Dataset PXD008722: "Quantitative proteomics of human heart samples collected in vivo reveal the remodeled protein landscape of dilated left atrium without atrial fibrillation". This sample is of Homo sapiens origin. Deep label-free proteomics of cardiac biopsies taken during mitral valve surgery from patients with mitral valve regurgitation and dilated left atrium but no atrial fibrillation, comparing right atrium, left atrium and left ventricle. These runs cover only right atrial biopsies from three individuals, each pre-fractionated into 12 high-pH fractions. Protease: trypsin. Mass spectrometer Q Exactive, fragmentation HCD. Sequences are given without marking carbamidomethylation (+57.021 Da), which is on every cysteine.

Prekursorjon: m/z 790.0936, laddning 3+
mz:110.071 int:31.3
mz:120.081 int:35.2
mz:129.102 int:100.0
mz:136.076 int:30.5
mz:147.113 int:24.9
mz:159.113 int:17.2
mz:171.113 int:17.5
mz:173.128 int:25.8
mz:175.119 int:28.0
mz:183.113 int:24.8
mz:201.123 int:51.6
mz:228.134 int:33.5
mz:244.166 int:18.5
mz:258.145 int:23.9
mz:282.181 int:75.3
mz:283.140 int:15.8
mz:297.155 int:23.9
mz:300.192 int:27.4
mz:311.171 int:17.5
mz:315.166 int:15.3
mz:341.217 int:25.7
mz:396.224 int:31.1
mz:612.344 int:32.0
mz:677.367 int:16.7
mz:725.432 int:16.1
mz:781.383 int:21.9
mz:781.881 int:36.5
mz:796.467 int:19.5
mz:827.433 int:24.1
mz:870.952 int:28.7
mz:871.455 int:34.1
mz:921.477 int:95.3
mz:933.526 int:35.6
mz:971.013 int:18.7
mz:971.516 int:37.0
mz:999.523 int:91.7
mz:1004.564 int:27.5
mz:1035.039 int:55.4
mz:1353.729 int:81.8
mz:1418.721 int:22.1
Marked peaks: none
Top hit: no reliable match